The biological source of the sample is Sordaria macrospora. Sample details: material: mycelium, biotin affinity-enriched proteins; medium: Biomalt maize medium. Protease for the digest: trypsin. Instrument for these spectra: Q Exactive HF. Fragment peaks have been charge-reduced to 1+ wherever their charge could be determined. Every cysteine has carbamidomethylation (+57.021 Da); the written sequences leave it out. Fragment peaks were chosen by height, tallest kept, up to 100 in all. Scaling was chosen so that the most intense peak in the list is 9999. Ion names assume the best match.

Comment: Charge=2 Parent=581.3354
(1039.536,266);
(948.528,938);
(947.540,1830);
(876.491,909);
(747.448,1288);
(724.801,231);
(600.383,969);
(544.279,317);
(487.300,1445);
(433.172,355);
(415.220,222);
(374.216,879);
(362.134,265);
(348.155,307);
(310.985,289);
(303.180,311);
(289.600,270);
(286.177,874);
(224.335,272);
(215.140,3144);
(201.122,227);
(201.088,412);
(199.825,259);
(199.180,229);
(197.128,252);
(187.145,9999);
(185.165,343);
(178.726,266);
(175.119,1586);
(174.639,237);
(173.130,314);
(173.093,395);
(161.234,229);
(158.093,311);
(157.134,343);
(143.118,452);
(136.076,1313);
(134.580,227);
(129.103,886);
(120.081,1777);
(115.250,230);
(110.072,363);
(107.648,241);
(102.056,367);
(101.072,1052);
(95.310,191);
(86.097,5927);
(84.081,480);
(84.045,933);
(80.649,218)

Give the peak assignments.
175.119	y1 +R
303.180	y2 +Q
374.216	y3 +A
487.300	y4 +I
600.383	y5 +I
747.448	y6 +F
876.491	y7 +E
947.540	y8 +A
215.140	b2 +TL
286.177	b3 +A
415.220	b4 +E
158.093	y1-NH3
197.128	b2-H2O
544.279	b5-H2O
187.145	a2
173.093	AE-CO internal
201.088	AE internal
348.155	AEF internal
84.045	immonium E-H2O
86.097	immonium L/I
101.072	immonium Q
102.056	immonium E
120.081	immonium F

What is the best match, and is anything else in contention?
TLAEFIIAQR - near certain

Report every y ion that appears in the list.
y1, y2, y3, y4, y5, y6, y7 and y8.

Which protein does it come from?
RNA helicase (SMACR_01032, A0A8S8ZTP3), residues 30 to 39.

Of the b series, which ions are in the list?
b2, b3 and b4.